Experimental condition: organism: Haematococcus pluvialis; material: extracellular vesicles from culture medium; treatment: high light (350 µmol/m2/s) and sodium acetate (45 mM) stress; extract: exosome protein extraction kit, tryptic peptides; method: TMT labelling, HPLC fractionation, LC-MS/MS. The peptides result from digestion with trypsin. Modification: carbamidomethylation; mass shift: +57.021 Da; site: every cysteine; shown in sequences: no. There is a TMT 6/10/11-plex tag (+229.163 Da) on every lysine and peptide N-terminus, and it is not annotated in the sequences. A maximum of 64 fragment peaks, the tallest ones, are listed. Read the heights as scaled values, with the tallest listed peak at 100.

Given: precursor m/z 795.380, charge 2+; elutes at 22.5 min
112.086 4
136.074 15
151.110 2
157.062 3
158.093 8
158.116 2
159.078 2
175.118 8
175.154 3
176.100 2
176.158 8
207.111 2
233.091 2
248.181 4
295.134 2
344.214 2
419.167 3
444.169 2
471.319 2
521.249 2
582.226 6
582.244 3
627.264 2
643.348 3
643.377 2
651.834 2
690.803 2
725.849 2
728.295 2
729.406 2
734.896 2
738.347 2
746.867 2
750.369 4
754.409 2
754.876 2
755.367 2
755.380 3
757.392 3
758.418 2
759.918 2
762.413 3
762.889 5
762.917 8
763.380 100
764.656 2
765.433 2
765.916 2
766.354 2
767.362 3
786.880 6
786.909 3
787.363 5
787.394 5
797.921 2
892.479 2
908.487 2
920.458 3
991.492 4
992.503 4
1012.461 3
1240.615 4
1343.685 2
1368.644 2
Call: NGLENYAYNM[Oxidation]R - 99%
Modified residues: oxidation on M10
Calculated mass: 1588.7507 Da
Intensity explained: 57%
Bonds covered: 6 of 10
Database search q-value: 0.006
Measured neutral mass: 1588.745 Da
Order not fixed by the main ion series: G2-E4, Y8-M10
Matched peaks:
112.086 4 imm R-NH3
136.074 15 imm Y
151.110 2 ?
157.062 3 ?
158.093 8 y(1)-NH3
158.116 2 ?
159.078 2 ?
175.118 8 y(1)
175.154 3 ?
176.100 2 ?
176.158 8 ?
207.111 2 ?
233.091 2 ?
248.181 4 ?
295.134 2 ?
344.214 2 b(1)
419.167 3 y(3)-NH3
444.169 2 ?
471.319 2 ?
521.249 2 ?
582.226 6 y(4)-NH3
582.244 3 ?
627.264 2 ?
643.348 3 b(4)
643.377 2 ?
651.834 2 ?
690.803 2 ?
725.849 2 ?
728.295 2 ?
729.406 2 a(5)
734.896 2 ?
738.347 2 ?
746.867 2 ?
750.369 4 ?
754.409 2 ?
754.876 2 ?
755.367 2 ?
755.380 3 ?
757.392 3 b(5)
758.418 2 ?
759.918 2 ?
762.413 3 ?
762.889 5 ?
762.917 8 ?
763.380 100 p-CH4SO 2+
764.656 2 ?
765.433 2 ?
765.916 2 ?
766.354 2 ?
767.362 3 ?
786.880 6 p-NH3 2+
786.909 3 ?
787.363 5 ?
787.394 5 ?
797.921 2 ?
892.479 2 ?
908.487 2 ?
920.458 3 b(6)
991.492 4 b(7)
992.503 4 b(7) M+1
1012.461 3 ?
1240.615 4 ?
1343.685 2 ?
1368.644 2 ?